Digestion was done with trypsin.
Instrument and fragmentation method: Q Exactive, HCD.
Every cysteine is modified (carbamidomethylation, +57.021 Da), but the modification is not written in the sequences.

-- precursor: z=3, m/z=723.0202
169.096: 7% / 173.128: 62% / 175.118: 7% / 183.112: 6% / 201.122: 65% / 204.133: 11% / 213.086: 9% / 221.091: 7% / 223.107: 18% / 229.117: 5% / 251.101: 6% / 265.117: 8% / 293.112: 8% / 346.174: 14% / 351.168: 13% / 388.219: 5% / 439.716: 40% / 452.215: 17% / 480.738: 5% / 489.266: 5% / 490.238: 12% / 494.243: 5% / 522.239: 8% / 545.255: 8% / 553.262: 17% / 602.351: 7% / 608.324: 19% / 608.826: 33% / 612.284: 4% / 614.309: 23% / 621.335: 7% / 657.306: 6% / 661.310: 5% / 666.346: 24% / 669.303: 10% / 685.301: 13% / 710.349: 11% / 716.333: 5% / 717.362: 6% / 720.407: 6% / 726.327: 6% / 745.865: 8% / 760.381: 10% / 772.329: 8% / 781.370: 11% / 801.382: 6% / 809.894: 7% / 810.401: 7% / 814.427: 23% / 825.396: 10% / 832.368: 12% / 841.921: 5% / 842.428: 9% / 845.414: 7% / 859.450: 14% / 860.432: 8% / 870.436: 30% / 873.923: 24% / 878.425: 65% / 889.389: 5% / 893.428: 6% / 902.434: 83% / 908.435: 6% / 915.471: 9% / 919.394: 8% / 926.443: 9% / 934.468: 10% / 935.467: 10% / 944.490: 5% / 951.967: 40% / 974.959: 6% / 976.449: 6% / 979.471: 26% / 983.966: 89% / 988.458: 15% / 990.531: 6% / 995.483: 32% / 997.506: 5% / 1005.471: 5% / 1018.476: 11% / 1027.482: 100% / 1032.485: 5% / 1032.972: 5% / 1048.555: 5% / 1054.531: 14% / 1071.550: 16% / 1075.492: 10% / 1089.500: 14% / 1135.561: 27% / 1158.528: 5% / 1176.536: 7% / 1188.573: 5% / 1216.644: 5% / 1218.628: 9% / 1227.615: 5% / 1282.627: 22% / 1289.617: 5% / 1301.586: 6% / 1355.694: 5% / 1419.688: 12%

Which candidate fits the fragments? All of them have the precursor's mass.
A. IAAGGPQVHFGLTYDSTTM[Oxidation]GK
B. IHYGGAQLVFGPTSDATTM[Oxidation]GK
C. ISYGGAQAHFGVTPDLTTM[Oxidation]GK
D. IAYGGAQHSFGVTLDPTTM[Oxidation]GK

The answer is C.

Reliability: 99%
Explained peaks: 1027.482 is y_20++ | 983.966 is y_19++ | 902.434 is y_18++ | 878.425 is y_8+ | 201.122 is b_2+ | 173.128 is a_2+ | 439.716 is y_8++ | 951.967 is y_19-CH4SO++ | 995.483 is y_20-CH4SO++ | 870.436 is y_18-CH4SO++ | 1135.561 is y_11+ | 979.471 is y_9+ | 666.346 is y_6+ | 873.923 is y_17++ | 814.427 is y_8-CH4SO+ | 1282.627 is y_12+ | 223.107 is int SY-CO | 553.262 is y_5+ | 452.215 is y_4+ | 1089.500 is b_11+ | 346.174 is b_3-H2O+ | 351.168 is y_3+ | 490.238 is y_9++ | 1419.688 is y_13+ | 781.370 is y_7+ | 710.349 is y_13++ | 1018.476 is y_20-H2O++ | 204.133 is y_2+ | 1218.628 is y_12-CH4SO+ | 915.471 is y_9-CH4SO+ | 842.428 is y_17-CH4SO++ 13C | 213.086 is int PD | 745.865 is y_14++ | 545.255 is b_11++ | 845.414 is y_16++ | 810.401 is y_15++ 13C | 221.091 is int YG | 602.351 is y_6-CH4SO+ | 809.894 is y_15++ | 893.428 is y_18-H2O++ | 974.959 is y_19-H2O++ | 183.112 is b_2-H2O+ | 801.382 is y_15-NH3++ | 251.101 is int SY | 1032.485 is b_10+ | 841.921 is y_17-CH4SO++ | 489.266 is y_5-CH4SO+ | 229.117 is int DL | 1355.694 is y_13-CH4SO+ | 1188.573 is b_12+ | 1289.617 is b_13+ | 388.219 is y_4-CH4SO+